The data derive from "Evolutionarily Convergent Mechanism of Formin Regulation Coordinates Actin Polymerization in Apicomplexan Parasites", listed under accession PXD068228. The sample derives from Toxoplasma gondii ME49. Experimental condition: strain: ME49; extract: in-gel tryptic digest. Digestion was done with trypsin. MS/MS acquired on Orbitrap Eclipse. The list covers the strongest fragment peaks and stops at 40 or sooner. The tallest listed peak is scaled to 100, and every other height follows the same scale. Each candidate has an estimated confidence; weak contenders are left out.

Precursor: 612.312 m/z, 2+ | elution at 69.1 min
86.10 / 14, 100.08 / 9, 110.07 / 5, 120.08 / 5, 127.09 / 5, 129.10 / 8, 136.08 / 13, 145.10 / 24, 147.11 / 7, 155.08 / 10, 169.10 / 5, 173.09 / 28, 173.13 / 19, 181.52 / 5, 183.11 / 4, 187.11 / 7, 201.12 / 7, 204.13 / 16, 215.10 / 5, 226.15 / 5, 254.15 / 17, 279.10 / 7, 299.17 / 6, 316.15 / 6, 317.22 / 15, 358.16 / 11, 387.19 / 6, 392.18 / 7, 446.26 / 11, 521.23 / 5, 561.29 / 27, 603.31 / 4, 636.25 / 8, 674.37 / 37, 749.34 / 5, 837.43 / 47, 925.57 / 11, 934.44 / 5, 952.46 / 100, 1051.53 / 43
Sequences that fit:
1. ATVDYLDELGK, probability 99%
Elemental formula: C54H86N12O20
Cleavages seen: 9 of 10
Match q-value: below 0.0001
Taxon: Toxoplasma gondii
Labelled peaks:
- 86.10: immonium L/I
- 129.10: y1-H2O
- 136.08: immonium Y
- 145.10: a2
- 147.11: y1
- 155.08: b2-H2O
- 173.09: b2
- 173.13: int. TV-CO
- 183.11: int. TV-H2O
- 187.11: y2-NH3
- 201.12: int. TV
- 204.13: y2
- 215.10: int. VD
- 254.15: b3-H2O
- 279.10: int. DY
- 316.15: int. TVD
- 317.22: y3
- 358.16: int. LDE
- 387.19: b4
- 392.18: int. DYL
- 446.26: y4
- 521.23: int. YLDE
- 561.29: y5
- 603.31: prec-H2O++
- 674.37: y6
- 837.43: y7
- 952.46: y8
- 1051.53: y9